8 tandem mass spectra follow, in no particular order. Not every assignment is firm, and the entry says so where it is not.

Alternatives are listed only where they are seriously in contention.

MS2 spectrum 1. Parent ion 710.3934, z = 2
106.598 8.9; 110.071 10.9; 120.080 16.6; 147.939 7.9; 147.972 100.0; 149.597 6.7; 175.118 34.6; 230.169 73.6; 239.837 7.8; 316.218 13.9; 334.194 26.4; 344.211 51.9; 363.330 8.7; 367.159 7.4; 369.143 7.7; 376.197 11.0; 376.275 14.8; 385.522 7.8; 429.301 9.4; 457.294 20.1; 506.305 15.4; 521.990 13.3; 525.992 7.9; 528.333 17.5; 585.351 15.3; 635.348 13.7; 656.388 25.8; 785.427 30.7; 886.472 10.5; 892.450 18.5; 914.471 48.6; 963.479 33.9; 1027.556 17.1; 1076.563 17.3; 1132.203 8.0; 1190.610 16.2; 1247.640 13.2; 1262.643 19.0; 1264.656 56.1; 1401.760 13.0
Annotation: 120.080 = immonium F, 175.118 = y1, 230.169 = whole tag, 316.218 = a1, 344.211 = b1, 376.197 = y3-NH3, 429.301 = a2, 457.294 = b2, 506.305 = y4, 528.333 = b3, 585.351 = b4, 635.348 = y5, 656.388 = b5, 785.427 = b6, 886.472 = a7, 892.450 = y8, 914.471 = b7, 963.479 = y9, 1027.556 = b8, 1076.563 = y10
Matches:
1. (+229.16)-NLAGAEELFAR	very high, 99%
Error: +0.1 ppm
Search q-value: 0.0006
Protein match: Clathrin heavy chain (CLTC, A0A8C0MFZ6)
Observed mass: 1418.772 Da

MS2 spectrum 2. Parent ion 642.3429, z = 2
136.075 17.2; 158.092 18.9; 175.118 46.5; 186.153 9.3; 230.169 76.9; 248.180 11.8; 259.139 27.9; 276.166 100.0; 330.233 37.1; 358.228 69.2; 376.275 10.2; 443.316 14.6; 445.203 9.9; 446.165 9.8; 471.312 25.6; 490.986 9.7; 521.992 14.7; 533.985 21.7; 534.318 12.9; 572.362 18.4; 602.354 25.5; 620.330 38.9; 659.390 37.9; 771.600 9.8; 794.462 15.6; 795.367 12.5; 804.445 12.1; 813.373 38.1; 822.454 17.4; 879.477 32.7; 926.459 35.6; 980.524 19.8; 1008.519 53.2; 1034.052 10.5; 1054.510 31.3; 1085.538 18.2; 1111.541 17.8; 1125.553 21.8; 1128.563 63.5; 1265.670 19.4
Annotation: 136.075 = immonium Y, 158.092 = y1-NH3, 175.118 = y1, 230.169 = whole tag, 259.139 = y2-NH3, 276.166 = y2, 330.233 = a1, 358.228 = b1, 443.316 = a2, 445.203 = y4-NH3, 471.312 = b2, 572.362 = b3, 659.390 = b4, 794.462 = a5, 795.367 = y7-H2O, 804.445 = b5-H2O, 813.373 = y7, 822.454 = b5, 879.477 = b6, 926.459 = y8, 980.524 = a7, 1008.519 = b7
Matches:
1. (+229.16)-QITSYGETR	very high, 99%
Error: -0.6 ppm
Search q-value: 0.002
Observed mass: 1282.671 Da

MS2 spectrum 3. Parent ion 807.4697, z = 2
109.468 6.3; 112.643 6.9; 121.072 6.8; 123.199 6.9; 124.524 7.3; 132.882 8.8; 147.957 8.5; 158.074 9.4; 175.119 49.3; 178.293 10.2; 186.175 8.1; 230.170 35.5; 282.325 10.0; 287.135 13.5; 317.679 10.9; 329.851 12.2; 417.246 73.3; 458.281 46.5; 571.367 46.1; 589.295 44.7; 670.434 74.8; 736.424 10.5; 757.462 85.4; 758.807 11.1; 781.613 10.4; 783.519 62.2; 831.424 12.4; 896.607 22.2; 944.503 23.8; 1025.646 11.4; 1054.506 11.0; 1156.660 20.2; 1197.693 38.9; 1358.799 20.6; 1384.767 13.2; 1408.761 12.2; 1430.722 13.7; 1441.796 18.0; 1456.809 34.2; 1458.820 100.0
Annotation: 175.119 = y1, 230.170 = whole tag, 287.135 = y2-NH3, 417.246 = y3, 458.281 = b1, 571.367 = b2, 589.295 = y5, 670.434 = b3, 783.519 = b4, 831.424 = y7, 896.607 = b5, 944.503 = y8, 1025.646 = b6, 1156.660 = y10, 1197.693 = b8
Matches:
1. (+229.16)-K(+100.02)LVIIEGDLER	high, 90%
Error: +0.6 ppm
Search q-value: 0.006
Observed mass: 1612.925 Da

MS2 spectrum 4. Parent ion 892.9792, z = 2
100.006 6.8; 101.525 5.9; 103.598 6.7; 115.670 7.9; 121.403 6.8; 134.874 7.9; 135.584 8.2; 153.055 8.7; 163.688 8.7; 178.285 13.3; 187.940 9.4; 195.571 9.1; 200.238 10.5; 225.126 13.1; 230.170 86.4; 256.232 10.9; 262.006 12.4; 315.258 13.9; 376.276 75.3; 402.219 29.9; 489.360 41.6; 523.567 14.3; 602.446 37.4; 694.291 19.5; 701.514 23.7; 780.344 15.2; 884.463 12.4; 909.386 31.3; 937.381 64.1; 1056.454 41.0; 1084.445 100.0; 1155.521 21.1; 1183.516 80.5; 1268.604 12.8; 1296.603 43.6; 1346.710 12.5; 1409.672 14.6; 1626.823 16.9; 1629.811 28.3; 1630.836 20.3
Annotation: 230.170 = whole tag, 376.276 = y1, 402.219 = b2, 489.360 = y2, 602.446 = y3, 694.291 = b4, 701.514 = y4, 884.463 = prec-NH3++, 909.386 = a6, 937.381 = b6, 1056.454 = a7, 1084.445 = b7, 1155.521 = a8, 1183.516 = b8, 1268.604 = a9, 1296.603 = b9, 1409.672 = b10
Matches:
1. (+229.16)-GDM(+31.99)ENEFVLIK(+229.16)	high, 90%
Error: +0.4 ppm
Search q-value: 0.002
Observed mass: 1783.944 Da

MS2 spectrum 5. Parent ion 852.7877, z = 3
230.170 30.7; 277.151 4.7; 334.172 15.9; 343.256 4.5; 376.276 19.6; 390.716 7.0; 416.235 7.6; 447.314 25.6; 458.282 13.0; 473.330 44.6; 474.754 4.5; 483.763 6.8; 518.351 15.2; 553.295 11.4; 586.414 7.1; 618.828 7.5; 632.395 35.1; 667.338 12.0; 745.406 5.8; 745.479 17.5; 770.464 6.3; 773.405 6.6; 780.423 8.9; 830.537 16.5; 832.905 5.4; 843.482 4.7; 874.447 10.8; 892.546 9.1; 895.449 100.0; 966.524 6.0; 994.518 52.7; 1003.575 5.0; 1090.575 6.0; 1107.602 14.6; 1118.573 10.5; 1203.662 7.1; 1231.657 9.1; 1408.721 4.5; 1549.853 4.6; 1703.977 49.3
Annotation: 230.170 = whole tag, 277.151 = b3++, 334.172 = b4++, 376.276 = y1, 390.716 = b5++, 416.235 = b2, 447.314 = y2, 518.351 = y3, 553.295 = b3, 618.828 = b9++, 632.395 = y4, 667.338 = b4, 745.479 = y5, 773.405 = y12-NH3++, 780.423 = b5, 832.905 = b13++, 892.546 = y6, 895.449 = b6, 966.524 = a7, 994.518 = b7, 1003.575 = y7-NH3, 1090.575 = b8-NH3, 1107.602 = b8
Matches:
1. (+229.16)-GEHNIDVLEGNEQFINAAK(+229.16)	very high, 99%
Error: +1.1 ppm
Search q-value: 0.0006
Protein match: Trypsin (P00761)
Observed mass: 2555.341 Da

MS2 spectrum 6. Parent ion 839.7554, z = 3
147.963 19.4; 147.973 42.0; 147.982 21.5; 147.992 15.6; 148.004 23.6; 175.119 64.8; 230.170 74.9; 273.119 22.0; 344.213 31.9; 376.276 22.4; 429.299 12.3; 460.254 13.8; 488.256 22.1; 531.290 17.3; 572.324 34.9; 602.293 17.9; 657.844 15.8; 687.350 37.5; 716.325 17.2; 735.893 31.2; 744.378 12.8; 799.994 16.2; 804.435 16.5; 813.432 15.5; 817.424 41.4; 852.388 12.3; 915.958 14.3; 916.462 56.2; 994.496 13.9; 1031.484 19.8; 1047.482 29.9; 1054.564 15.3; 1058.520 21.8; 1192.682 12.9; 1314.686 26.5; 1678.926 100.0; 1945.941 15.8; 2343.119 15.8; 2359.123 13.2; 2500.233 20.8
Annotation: 175.119 = y1, 230.170 = whole tag, 273.119 = y2-NH3, 344.213 = b1, 429.299 = a2, 460.254 = y4, 531.290 = y5, 572.324 = b3, 602.293 = b9++, 657.844 = y12++, 687.350 = b4, 735.893 = y13++, 744.378 = b5, 852.388 = b13++, 915.958 = y17++, 1047.482 = b8, 1054.564 = y10, 1314.686 = y12, 1945.941 = y18, 2343.119 = b20
Matches:
1. (+229.16)-NIDDGTSDRPYSH(+15.99)ALVAGIDR	moderate, 70%
2. other	very low, 30%
Observed mass: 2516.244 Da

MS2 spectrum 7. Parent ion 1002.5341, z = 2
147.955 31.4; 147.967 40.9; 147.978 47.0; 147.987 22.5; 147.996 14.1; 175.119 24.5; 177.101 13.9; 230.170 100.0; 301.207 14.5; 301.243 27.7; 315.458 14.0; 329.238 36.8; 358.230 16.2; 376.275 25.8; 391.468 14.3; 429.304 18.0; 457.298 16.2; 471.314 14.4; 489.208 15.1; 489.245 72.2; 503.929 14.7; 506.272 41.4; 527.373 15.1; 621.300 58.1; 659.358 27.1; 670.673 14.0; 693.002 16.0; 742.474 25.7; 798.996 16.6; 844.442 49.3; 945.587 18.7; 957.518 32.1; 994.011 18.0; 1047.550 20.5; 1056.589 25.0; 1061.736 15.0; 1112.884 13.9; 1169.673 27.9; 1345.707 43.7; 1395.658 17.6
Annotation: 175.119 = y1, 230.170 = whole tag, 301.243 = a1, 329.238 = b1, 429.304 = a2, 457.298 = b2, 489.245 = y3-NH3, 506.272 = y3, 621.300 = y4, 659.358 = b4, 844.442 = b6, 957.518 = b7, 994.011 = prec-NH3++, 1047.550 = y8, 1056.589 = b8, 1169.673 = b9, 1345.707 = y11
Matches:
1. (+229.16)-VQSDGQIVLVDDW(+31.99)IR	high, 90%
Error: +0.5 ppm
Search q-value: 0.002
Observed mass: 2003.054 Da

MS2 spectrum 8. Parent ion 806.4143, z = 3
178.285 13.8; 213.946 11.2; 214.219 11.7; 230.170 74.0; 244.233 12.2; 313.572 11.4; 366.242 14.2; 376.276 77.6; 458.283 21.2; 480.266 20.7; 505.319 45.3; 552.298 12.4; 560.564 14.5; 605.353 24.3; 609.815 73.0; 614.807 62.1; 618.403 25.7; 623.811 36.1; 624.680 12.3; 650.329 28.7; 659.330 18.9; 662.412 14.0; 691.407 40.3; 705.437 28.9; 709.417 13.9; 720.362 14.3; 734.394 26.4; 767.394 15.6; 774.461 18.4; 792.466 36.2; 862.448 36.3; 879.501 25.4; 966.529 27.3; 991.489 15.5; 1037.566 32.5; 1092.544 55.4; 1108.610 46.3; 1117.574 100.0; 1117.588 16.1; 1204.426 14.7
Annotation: 230.170 = whole tag, 376.276 = y1, 505.319 = y2, 618.403 = y3, 705.437 = y4, 774.461 = y5-H2O, 792.466 = y5, 879.501 = y6, 966.529 = y7, 1037.566 = y8, 1108.610 = y9
Matches:
1. (+229.16)-LEFEQEMATAASSSSLEK(+229.16) picked at isotope +1	high, 95%
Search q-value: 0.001
Protein match: Actin (Q38QA2)
Observed mass: 2416.221 Da (M+1 peak)

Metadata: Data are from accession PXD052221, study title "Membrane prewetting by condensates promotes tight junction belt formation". The analysed material came from Canis lupus familiaris. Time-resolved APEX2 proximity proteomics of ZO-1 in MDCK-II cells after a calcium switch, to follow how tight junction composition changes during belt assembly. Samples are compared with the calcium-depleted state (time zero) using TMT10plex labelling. Digest: trypsin. Spectrometer: Orbitrap Fusion Lumos.